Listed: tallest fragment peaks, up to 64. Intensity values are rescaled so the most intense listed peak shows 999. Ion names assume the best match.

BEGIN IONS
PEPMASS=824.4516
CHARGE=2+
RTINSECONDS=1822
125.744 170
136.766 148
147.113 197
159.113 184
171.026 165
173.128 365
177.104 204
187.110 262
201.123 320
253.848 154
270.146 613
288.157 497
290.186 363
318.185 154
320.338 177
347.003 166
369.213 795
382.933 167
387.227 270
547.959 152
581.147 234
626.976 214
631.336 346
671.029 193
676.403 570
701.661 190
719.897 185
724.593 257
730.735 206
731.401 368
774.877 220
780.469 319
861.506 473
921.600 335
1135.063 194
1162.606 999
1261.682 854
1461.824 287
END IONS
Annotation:
| m/z | ion |
|---|---|
| 1162.606 | y11+ |
| 1261.682 | y12+ |
| 369.213 | b4-H2O+ |
| 270.146 | b3-H2O+ |
| 676.403 | y6+ |
| 288.157 | b3+ |
| 861.506 | y8+ |
| 731.401 | y14++ |
| 173.128 | int. VT-CO |
| 631.336 | y12++ |
| 201.123 | int. VT |
| 1461.824 | y14+ |
| 387.227 | b4+ |
| 187.110 | b2+ |
| 147.113 | y1+ |
| 159.113 | a2+ |
Possible sequences:
1. SVTVVDADGKPLGYVK 90%
Modified residues: none
Calculated mass: 1646.8879 Da
Precursor mass error: +0.4 ppm
Matched intensity: 62%
Backbone bonds with an ion: 7 of 15
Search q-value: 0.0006
Measured neutral mass: 1646.889 Da
Order taken from the database: S1-V2, D6-D8, G9-K10, P11-V15

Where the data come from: Enzyme: trypsin. The spectra come from LTQ Orbitrap Elite, and fragmentation was by HCD.